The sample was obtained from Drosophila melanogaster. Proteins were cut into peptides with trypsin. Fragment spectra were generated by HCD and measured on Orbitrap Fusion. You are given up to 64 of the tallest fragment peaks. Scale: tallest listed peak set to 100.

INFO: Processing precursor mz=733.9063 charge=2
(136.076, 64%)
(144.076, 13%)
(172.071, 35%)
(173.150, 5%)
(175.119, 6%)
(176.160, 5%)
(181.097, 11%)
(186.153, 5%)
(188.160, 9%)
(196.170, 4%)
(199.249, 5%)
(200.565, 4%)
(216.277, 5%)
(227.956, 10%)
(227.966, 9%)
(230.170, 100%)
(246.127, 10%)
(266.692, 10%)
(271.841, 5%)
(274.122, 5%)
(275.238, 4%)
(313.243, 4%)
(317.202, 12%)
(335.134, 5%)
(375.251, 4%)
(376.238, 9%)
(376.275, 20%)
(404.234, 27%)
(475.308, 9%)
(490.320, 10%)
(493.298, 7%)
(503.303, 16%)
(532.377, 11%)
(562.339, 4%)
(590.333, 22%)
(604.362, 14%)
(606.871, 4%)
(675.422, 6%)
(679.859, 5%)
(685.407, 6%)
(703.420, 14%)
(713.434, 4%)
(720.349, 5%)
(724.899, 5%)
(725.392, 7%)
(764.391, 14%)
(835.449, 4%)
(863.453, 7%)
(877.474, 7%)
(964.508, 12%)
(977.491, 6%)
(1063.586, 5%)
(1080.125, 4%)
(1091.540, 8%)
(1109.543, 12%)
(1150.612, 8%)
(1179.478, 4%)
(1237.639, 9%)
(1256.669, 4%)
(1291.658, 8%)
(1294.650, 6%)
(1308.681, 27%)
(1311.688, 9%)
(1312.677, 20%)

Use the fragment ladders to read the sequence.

Precursor m/z 733.9063 at 2+ works out to 1465.798 Da neutral mass.

Reading the y ions from the C-terminus, with water plus a proton (19.018) as the start:
y1 376.275: +357.257 = K(+229.16)
y2 490.320: +114.045 = N
y3 604.362: +114.042 = N
y4 764.391: +160.029 = C(+57.02)
y5 877.474: +113.083 = L/I
y6 964.508: +87.034 = S
y7 1063.586: +99.078 = V
y8 1150.612: +87.026 = S
How far from the last y ion to MH+? 316.19 = S with the terminal +229.16

b ions: N-terminus first, starting mass one proton (1.007):
b1 317.202: +316.195 = S with the terminal +229.16
b2 404.234: +87.032 = S
b3 503.303: +99.069 = V
b4 590.333: +87.030 = S
b5 703.420: +113.087 = L/I
b6 863.453: +160.033 = C(+57.02)
b7 977.491: +114.038 = N
b8 1091.540: +114.049 = N
Last b ion to whole peptide (MH+, less water): 357.25 = K(+229.16)

The sequence assigned to this spectrum is [TMT6plex]-SSVSLC[Carbamidomethyl]NNK[TMT6plex], and its computed mass is 1465.796 Da. The masses do not tell L from I, so that choice is not read from the ladders.

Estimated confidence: near certain, 99%
Explained peaks: {"230.170": "cleaved tag", "404.234": "b2", "590.333": "b4", "376.275": "y1", "503.303": "b3", "764.391": "y4", "604.362": "y3", "703.420": "b5", "964.508": "y6", "317.202": "b1", "490.320": "y2", "475.308": "a3", "376.238": "a2", "1150.612": "y8", "1091.540": "b8", "877.474": "y5", "725.392": "parent-NH3 2+", "863.453": "b6", "977.491": "b7", "675.422": "a5", "685.407": "b5-H2O", "724.899": "parent-H2O 2+", "1063.586": "y7", "835.449": "a6", "562.339": "a4"}